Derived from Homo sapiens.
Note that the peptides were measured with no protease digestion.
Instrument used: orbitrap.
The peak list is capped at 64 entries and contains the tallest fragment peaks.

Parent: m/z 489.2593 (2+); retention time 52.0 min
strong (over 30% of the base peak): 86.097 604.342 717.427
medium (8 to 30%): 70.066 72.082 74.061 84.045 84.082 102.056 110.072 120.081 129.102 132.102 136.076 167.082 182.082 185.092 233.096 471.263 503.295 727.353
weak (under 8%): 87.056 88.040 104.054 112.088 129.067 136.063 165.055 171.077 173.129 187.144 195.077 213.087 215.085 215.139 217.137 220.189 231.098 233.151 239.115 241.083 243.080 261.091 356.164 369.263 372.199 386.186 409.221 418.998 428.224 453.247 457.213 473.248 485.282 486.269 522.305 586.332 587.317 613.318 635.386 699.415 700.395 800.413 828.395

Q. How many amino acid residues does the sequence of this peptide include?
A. Peptide length = 8 residues.

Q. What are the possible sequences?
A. EMLTRNTL
Match probability: 99%

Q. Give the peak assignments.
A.
imm. L/I: 86.10
y6: 717.43
y5: 604.34
a2: 233.10
y1: 132.10
imm. T: 74.06
y4: 503.30
b6-H2O: 727.35
imm. E-H2O: 84.05
a1: 102.06
imm. M: 104.05
b2: 261.09
y5-NH3: 587.32
b2-H2O: 243.08
y5-H2O: 586.33
y2-H2O: 215.14
b5-H2O: 613.32
b4-H2O: 457.21
y2: 233.15
y6-NH3: 700.40
y4-NH3: 486.27
imm. R-NH3: 112.09
y4-H2O: 485.28
imm. N: 87.06
y6-H2O: 699.42
b3-H2O: 356.16
internal TRN: 372.20
internal TRNT: 473.25